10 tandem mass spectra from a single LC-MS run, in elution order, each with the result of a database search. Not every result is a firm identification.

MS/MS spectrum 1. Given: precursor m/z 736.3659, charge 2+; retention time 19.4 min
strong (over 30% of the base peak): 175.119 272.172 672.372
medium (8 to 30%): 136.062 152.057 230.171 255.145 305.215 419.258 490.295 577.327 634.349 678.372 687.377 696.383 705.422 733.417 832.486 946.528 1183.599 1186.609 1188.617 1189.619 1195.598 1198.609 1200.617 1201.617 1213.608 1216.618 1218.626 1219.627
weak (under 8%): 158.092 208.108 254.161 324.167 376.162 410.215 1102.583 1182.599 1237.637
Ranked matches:
1. [TMTpro]-NASGVVNSS[Phospho]PR [95%]
Mods: a TMTpro tag on the N-terminus and phosphorylation on S9; Bonds covered: 9 of 10; Neutral mass: 1470.717 Da; Residues the ladder does not order: S8-S9
Peak annotations:
175.119	y1
272.172	y2
419.258	b1
490.295	b2
577.327	b3
634.349	b4
733.417	b5
832.486	b6
946.528	b7
158.092	y1-17
254.161	y2-18
255.145	y2-17
1102.583	b9-98
705.422	a5
687.377	p-98(2+)
305.215	cleaved tag

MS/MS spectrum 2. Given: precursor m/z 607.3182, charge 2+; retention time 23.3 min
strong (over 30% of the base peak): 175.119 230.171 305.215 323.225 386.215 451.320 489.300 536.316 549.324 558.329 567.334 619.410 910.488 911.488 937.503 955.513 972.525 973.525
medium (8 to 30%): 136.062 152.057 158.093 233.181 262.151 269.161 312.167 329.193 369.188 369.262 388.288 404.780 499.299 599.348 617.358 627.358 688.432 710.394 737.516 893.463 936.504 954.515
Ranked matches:
1. [TMTpro]-TT[Phospho]QLGPGR [90%]
2. [TMTpro]-T[Phospho]TQLGPGR [10%]
The site of the modification is ambiguous.
Mods: a TMTpro tag on the N-terminus and phosphorylation on T2; Bonds covered: 5 of 7; Neutral mass: 1212.622 Da; Residues the ladder does not order: T1-T2, P6-G7
Peak annotations for the first candidate:
175.119	y1
329.193	y3
386.215	y4
499.299	y5
627.358	y6
158.093	y1-17
312.167	y3-17
369.188	y4-17
710.394	y7-98
489.300	b2-98
617.358	b3-98
558.329	p-98(2+)
305.215	cleaved tag

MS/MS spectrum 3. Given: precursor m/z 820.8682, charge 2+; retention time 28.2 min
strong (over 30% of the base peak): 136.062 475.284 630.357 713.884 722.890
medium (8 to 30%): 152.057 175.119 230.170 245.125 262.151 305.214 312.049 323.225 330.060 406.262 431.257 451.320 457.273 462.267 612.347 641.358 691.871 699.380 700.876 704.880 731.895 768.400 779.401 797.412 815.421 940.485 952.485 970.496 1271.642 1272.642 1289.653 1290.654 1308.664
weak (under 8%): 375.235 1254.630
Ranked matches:
1. [TMTpro]-TS[Phospho]PSSS[Phospho]PASLSR [95%]
Mods: a TMTpro tag on the N-terminus, phosphorylation on S2 and phosphorylation on S6; Bonds covered: 6 of 11; Neutral mass: 1639.722 Da; Residues the ladder does not order: S2-S6, P7-A8
Peak annotations:
175.119	y1
262.151	y2
375.235	y3
462.267	y4
630.357	y6
406.262	b1
245.125	y2-17
612.347	y6-18
699.380	y7-98
970.496	y10-98
475.284	b2-98
305.214	cleaved tag

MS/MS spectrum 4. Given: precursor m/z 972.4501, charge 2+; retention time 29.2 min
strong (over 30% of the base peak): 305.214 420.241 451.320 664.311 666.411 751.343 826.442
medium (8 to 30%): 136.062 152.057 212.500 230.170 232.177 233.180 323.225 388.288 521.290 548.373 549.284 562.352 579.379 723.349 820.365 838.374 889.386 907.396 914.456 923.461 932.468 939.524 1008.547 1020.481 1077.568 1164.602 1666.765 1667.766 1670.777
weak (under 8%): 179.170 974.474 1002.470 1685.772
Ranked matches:
1. [TMTpro]-DEDSSS[Phospho]LC[Carbamidomethyl]SQK[TMTpro] [99%]
Mods: a TMTpro tag on the N-terminus, phosphorylation on S6, carbamidomethylation on C8 and a TMTpro tag on K11; Bonds covered: 10 of 10; Neutral mass: 1942.886 Da; Residues the ladder does not order: none
Peak annotations:
451.320	y1
579.379	y2
666.411	y3
826.442	y4
939.524	y5
420.241	b1
549.284	b2
664.311	b3
751.343	b4
838.374	b5
562.352	y2-17
1008.547	y6-98
820.365	b5-18
907.396	b6-98
1020.481	b7-98
521.290	a2
723.349	a4
923.461	p-98(2+)
305.214	cleaved tag

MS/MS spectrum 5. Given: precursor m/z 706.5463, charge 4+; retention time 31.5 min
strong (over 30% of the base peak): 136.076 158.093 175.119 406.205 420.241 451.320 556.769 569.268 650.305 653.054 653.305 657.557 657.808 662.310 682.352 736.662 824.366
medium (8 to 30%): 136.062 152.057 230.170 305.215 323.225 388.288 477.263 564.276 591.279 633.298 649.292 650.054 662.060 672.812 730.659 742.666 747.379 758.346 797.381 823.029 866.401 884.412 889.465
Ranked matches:
1. [TMTpro]-DGYGGSRDS[Phospho]YSS[Phospho]SRSDLYSSGR [45%]
2. [TMTpro]-DGYGGSRDS[Phospho]YS[Phospho]SSRSDLYSSGR [15%]
3. [TMTpro]-DGYGGSRDS[Phospho]YSSS[Phospho]RSDLYSSGR [10%]
4. [TMTpro]-DGYGGS[Phospho]RDSYSS[Phospho]SRSDLYSSGR [5%]
The site of the modification is ambiguous.
Neutral mass: 2822.156 Da
Peak annotations for the first candidate:
175.119	y1
406.205	y4
569.268	y5
682.352	y6
797.381	y7
884.412	y8
564.276	y10(2+)
420.241	b1
477.263	b2
556.769	b8(2+)
158.093	y1-17
866.401	y8-18
591.279	b9-98(2+)
672.812	b10-98(2+)
136.076	immonium Y
305.215	cleaved tag

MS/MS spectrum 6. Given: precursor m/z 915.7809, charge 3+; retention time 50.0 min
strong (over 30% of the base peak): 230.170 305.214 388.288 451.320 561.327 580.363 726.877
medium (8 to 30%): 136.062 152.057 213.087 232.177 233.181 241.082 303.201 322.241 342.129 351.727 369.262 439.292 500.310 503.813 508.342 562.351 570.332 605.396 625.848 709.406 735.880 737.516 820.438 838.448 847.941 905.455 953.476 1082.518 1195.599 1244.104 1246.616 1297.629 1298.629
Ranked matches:
1. [TMTpro]-K[TMTpro]AS[Phospho]EDESDLEDEEEK[TMTpro] [99%]
Mods: a TMTpro tag on the N-terminus, a TMTpro tag on K1, phosphorylation on S3 and a TMTpro tag on K15; Bonds covered: 8 of 14; Neutral mass: 2744.321 Da; Residues the ladder does not order: A2-D8
Peak annotations:
451.320	y1
580.363	y2
709.406	y3
838.448	y4
953.476	y5
1082.518	y6
1195.599	y7
737.516	b1
369.262	b1(2+)
562.351	y2-18
820.438	y4-18
439.292	b3-98(2+)
503.813	b4-98(2+)
561.327	b5-98(2+)
625.848	b6-98(2+)
726.877	b8-98(2+)
847.941	b10-98(2+)
905.455	b11-98(2+)
305.214	cleaved tag

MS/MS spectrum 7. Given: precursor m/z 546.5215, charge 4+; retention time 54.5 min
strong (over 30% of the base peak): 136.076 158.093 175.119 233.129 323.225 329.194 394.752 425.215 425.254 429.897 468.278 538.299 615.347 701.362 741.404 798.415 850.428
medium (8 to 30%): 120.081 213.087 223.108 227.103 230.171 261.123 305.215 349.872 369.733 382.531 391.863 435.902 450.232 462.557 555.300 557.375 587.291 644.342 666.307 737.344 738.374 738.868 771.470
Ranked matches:
1. [TMTpro]-RYRS[Phospho]PEPDPYLSYR [99%]
Mods: a TMTpro tag on the N-terminus and phosphorylation on S4; Bonds covered: 6 of 13; Neutral mass: 2182.057 Da; Residues the ladder does not order: R1-E6, P7-D8, S12-Y13
Peak annotations:
175.119	y1
425.215	y3
538.299	y4
701.362	y5
798.415	y6
587.291	b6(2+)
391.863	b6(3+)
462.557	b8(3+)
158.093	y1-17
425.254	b4-98(2+)
644.342	b8-98(2+)
213.087	int(PD)
227.103	int(PE)
233.129	int(PY-28)
261.123	int(PY)
136.076	immonium Y
305.215	cleaved tag

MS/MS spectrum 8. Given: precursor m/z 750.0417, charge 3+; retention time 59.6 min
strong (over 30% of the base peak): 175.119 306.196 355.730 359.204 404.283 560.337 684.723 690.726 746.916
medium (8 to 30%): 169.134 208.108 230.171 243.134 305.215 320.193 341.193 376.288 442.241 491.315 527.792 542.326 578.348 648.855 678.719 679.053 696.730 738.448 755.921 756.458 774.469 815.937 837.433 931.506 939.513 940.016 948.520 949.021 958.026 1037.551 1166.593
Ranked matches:
1. [TMTpro]-VSS[Phospho]PVLETVQQRT[Phospho]PSR [90%]
2. [TMTpro]-VSS[Phospho]PVLETVQQRTPS[Phospho]R [5%]
The site of the modification is ambiguous.
Mods: a TMTpro tag on the N-terminus, phosphorylation on S3 and phosphorylation on T13; Bonds covered: 4 of 15; Neutral mass: 2247.103 Da; Residues the ladder does not order: S3-T13, P14-S15
Peak annotations for the first candidate:
175.119	y1
359.204	y3
404.283	b1
491.315	b2
341.193	y3-18
442.241	y4-98
527.792	y9-98(2+)
648.855	y11-98(2+)
746.916	y13-98(2+)
560.337	b3-98
756.458	b5-98
376.288	a1
243.134	int(LE)
305.215	cleaved tag

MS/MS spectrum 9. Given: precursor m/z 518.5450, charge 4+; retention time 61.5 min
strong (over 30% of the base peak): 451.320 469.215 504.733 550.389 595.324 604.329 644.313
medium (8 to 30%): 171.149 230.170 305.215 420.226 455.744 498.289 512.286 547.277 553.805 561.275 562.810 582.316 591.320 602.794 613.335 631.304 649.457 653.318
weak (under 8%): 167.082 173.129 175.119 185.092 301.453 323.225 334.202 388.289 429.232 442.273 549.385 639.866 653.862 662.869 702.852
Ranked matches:
1. [TMTpro]-HRS[Phospho]GDALTTVVVK[TMTpro] [99%]
Mods: a TMTpro tag on the N-terminus, phosphorylation on S3 and a TMTpro tag on K13; Bonds covered: 7 of 12; Neutral mass: 2070.151 Da; Residues the ladder does not order: R2-D5, T8-V10
Peak annotations:
451.320	y1
550.389	y2
649.457	y3
442.273	b1
469.215	b5(2+)
504.733	b6(2+)
561.275	b7(2+)
334.202	b3-98(2+)
420.226	b5-98(2+)
455.744	b6-98(2+)
512.286	b7-98(2+)
562.810	b8-98(2+)
602.794	b8-18(2+)
613.335	b9-98(2+)
653.318	b9-18(2+)
662.869	b10-98(2+)
702.852	b10-18(2+)
305.215	cleaved tag

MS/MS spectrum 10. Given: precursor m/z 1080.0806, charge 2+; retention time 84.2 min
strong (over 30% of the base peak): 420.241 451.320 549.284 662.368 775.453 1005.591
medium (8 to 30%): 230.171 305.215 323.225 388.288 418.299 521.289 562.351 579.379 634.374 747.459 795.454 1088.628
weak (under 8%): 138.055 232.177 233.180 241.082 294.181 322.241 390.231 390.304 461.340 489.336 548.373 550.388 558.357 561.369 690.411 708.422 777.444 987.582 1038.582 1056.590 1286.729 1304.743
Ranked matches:
1. [TMTpro]-DEILPTT[Phospho]PISEQK[TMTpro] [95%]
Mods: a TMTpro tag on the N-terminus, phosphorylation on T7 and a TMTpro tag on K13; Bonds covered: 9 of 12; Neutral mass: 2158.147 Da; Residues the ladder does not order: P5-T7, P8-I9
Peak annotations:
451.320	y1
579.379	y2
708.422	y3
795.454	y4
1005.591	y6
420.241	b1
549.284	b2
662.368	b3
775.453	b4
561.369	y2-18
562.351	y2-17
690.411	y3-18
777.444	y4-18
987.582	y6-18
1088.628	y7-98
1286.729	y9-98
1056.590	b7-98
521.289	a2
634.374	a3
747.459	a4
305.215	cleaved tag

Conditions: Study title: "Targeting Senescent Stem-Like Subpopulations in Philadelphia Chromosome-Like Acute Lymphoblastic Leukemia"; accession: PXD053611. Species: Mus musculus. The study looks for mechanisms of therapeutic escape in CRLF2-rearranged Ph-like acute lymphoblastic leukemia patient-derived xenografts treated in vivo with the JAK inhibitor ruxolitinib. Leukemia cells harvested at five treatment timepoints from two xenograft models were combined in one TMT16 phosphoproteomics pool. The pool was fractionated, and each run is one fraction. The sample: run type: fraction series; material: leukemia cells from xenograft; health: CRLF2-rearranged Ph-like B-cell acute lymphoblastic leukemia; treatment: ruxolitinib in vivo; extract: TiO2 phosphopeptide enrichment; mixed channels: ruxolitinib 0, 3, 7, 28, 56 days in two xenograft models; fraction: 12. Proteolytic enzyme: trypsin. Tandem mass spectra were obtained on Q Exactive HF by means of HCD fragmentation.